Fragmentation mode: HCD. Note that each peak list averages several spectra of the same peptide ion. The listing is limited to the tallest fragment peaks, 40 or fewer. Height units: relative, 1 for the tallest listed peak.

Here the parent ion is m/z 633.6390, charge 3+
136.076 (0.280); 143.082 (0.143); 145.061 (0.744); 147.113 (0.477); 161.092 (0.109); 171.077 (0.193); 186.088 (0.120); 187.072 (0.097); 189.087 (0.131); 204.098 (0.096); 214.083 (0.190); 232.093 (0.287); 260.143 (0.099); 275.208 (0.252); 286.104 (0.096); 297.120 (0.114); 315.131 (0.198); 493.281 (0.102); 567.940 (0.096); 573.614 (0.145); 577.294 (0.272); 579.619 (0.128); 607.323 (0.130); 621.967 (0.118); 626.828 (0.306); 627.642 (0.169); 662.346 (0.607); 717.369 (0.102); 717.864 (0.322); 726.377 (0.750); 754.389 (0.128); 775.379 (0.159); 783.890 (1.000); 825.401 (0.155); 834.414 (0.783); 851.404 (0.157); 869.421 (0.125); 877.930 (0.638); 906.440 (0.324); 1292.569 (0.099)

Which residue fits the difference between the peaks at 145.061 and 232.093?
The separation is 87.032, consistent with serine (S) at residue mass 87.032.

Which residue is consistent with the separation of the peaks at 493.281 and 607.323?
Spacing 114.042 -> asparagine (N), residue mass 114.043.

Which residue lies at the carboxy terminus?
Lysine, written K.

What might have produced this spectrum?
SGSTDQAVRDQFNSMKK
Confidence: very high
Alternative assignments: none found

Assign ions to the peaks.
- b2, 145.061
- y1, 147.113
- internal ST-CO, 161.092
- internal ST-H2O, 171.077
- internal ST, 189.087
- a3, 204.098
- b3-H2O, 214.083
- b3, 232.093
- internal MK, 260.143
- y2, 275.208
- b4-H2O, 315.131
- y4, 493.281
- y9 2+, 577.294
- y5, 607.323
- y10 2+, 626.828
- precursor-H2O 3+, 627.642
- y11 2+, 662.346
- y12-H2O 2+, 717.369
- y12-NH3 2+, 717.864
- y12 2+, 726.377
- y6, 754.389
- y13-NH3 2+, 775.379
- y13 2+, 783.890
- y14-H2O 2+, 825.401
- y14 2+, 834.414
- y15-NH3 2+, 869.421
- y15 2+, 877.930
- y16 2+, 906.440

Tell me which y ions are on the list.
y1, y2, y4, y5, y6, y9, y10, y11, y12, y13, y14, y15 and y16.

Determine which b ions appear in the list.
b2 and b3.